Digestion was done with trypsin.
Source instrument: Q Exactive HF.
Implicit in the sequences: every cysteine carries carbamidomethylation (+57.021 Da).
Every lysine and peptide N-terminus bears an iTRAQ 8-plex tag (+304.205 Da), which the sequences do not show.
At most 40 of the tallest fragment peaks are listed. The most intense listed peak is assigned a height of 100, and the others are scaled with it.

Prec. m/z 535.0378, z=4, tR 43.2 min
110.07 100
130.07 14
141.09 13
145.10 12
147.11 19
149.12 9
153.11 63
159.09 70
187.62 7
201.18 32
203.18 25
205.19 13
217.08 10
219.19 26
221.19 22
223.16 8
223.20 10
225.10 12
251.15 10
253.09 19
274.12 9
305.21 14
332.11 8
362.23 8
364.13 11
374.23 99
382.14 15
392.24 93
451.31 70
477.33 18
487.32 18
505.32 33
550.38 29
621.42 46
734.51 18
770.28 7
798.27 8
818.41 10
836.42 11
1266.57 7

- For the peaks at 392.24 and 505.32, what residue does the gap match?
  Here the gap is 113.08, a match for leucine or isoleucine (L/I) with its residue mass of 113.08.

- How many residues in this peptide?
  Its length is 13 residues.

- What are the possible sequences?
  SLTN[+0.9840]DWEDHLAVK
Match confidence: 95%

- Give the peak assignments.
  110.07 [imm H], 392.24 [b1], 159.09 [imm W], 451.31 [y1], 621.42 [y3], 505.32 [b2], 550.38 [y2], 253.09 [DH internal], 487.32 [b2-H2O], 477.33 [a2], 734.51 [y4], 305.21 [cleaved tag], 225.10 [DH-CO internal], 836.42 [b5], 217.08 [TN[+0.9840] internal], 818.41 [b5-H2O], 1266.57 [b8]

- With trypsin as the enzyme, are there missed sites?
  Zero missed sites.

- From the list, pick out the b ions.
  b1, b2, b5 and b8.

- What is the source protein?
  Histidine kinase/HSP90-like ATPase domain-containing protein (A0A8C2PHA7), residues 418 to 430; it is shared, with other genes numbering 8.